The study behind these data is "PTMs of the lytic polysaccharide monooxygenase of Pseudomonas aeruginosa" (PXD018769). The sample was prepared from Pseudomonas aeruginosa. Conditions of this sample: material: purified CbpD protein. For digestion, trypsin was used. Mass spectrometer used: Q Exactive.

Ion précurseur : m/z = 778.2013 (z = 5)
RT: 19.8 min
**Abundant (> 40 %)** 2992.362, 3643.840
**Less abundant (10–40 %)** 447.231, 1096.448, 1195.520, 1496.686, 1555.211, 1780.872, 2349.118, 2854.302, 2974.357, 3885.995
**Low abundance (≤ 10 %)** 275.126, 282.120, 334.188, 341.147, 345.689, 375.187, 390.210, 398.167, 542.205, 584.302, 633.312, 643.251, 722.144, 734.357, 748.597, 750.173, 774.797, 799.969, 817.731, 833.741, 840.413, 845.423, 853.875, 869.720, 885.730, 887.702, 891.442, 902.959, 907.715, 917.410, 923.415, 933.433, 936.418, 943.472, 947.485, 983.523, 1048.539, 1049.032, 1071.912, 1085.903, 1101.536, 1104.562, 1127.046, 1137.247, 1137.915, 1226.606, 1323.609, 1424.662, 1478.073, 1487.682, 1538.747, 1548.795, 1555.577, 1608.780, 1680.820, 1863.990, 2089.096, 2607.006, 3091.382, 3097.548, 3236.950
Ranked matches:
#1 NKPHVNVGTIGHVDHGKTTLTAALTKVC[+57.0215]SDTWGGSAR at M+1 - 0.70
#2 N[+0.9840]KPHVNVGTIGHVDHGKTTLTAALTKVC[+57.0215]SDTWGGSAR - 0.15
#3 NKPHVN[+0.9840]VGTIGHVDHGKTTLTAALTKVC[+57.0215]SDTWGGSAR - 0.10
The 1 Da shift has two readings: isotope or deamidation.
From protein: Elongation factor Tu (tufA, P09591) | Position in protein: 9-45 | Organism: Pseudomonas aeruginosa
What each peak is (top candidate): 334.188: internal PHV | 345.689: b(6)++ | 390.210: y(4) | 447.231: y(5) | 633.312: y(6) | 734.357: y(7) | 840.413: y(16)++ | 936.418: y(9) | 947.485: y(18)++ | 1096.448: y(10) | 1137.247: y(33)+++ | 1195.520: y(11) | 1323.609: y(12) | 1424.662: y(13) | 1608.780: y(15) | 1780.872: y(17) | 2089.096: b(20)-NH3 | 3097.548: y(30) | 3643.840: y(35) | 3885.995: precursor